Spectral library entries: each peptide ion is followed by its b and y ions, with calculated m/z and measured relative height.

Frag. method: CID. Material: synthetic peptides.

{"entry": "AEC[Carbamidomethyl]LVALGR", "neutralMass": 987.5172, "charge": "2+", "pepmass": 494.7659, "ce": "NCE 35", "msms": {"814.413": [4, "b8+"],"788.445": [43, "y7+"],"757.391": [37, "b7+"],"644.307": [24, "b6+"],"628.414": [39, "y6+"],"573.270": [52, "b5+"],"515.330": [60, "y5+"],"474.202": [26, "b4+"],"459.247": [6, "y8++"],"416.262": [100, "y4+"],"394.726": [78, "y7++"],"361.118": [30, "b3+"],"345.224": [35, "y3+"],"232.140": [41, "y2+"],"201.087": [12, "b2+"],"175.119": [3, "y1+"]}}

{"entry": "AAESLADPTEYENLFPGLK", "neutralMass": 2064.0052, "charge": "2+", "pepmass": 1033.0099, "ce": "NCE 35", "msms": {"1918.907": [3, "b18+"],"1706.864": [2, "y15+"],"1651.749": [62, "b15+"],"1593.780": [31, "y14+"],"1522.742": [56, "y13+"],"1504.680": [30, "b14+"],"1407.715": [100, "y12+"],"1391.596": [5, "b13+"],"1310.663": [5, "y11+"],"1277.553": [6, "b12+"],"1209.615": [5, "y10+"],"1148.511": [6, "b11+"],"1080.572": [22, "y9+"],"985.447": [12, "b10+"],"961.973": [6, "y17++"],"917.509": [13, "y8+"],"897.451": [10, "y16++"],"856.405": [3, "b9+"],"853.935": [2, "y15++"],"788.466": [11, "y7+"],"704.361": [2, "y12++"],"674.424": [4, "y6+"],"658.304": [29, "b7+"],"561.340": [32, "y5+"],"543.277": [14, "b6+"],"472.240": [7, "b5+"],"414.271": [59, "y4+"],"359.156": [1, "b4+"],"317.218": [2, "y3+"]}}

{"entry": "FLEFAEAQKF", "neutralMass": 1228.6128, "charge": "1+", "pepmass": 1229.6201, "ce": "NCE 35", "msms": {"1082.552": [24, "y9+"],"1064.541": [23, "b9+"],"969.468": [25, "y8+"],"936.446": [100, "b8+"],"840.425": [56, "y7+"],"808.388": [96, "b7+"],"737.350": [60, "b6+"],"693.357": [28, "y6+"],"622.320": [26, "y5+"],"608.308": [27, "b5+"],"537.271": [16, "b4+"],"493.277": [38, "y4+"],"422.240": [7, "y3+"],"390.202": [22, "b3+"]}}

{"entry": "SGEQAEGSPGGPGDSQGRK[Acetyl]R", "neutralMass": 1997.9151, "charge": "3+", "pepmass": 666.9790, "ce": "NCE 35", "msms": {"927.938": [1, "y18++"],"863.417": [18, "y17++"],"799.388": [86, "y16++"],"773.438": [3, "y6+"],"763.869": [100, "y15++"],"746.295": [9, "b8+"],"699.348": [71, "y14++"],"659.263": [1, "b7+"],"627.321": [53, "y12++"],"602.242": [14, "b6+"],"578.794": [3, "y11++"],"550.284": [4, "y10++"],"521.773": [4, "y9++"],"473.199": [12, "b5+"],"402.162": [6, "b4+"],"387.222": [5, "y6++"],"345.224": [1, "y2+"],"274.103": [6, "b3+"]}}

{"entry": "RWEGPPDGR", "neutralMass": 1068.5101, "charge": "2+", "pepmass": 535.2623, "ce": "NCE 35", "msms": {"913.416": [5, "y8+"],"895.406": [2, "b8+"],"838.384": [100, "b7+"],"727.337": [2, "y7+"],"598.294": [12, "y6+"],"529.252": [2, "b4+"],"472.230": [11, "b3+"],"343.188": [3, "b2+"],"232.140": [56, "y2+"]}}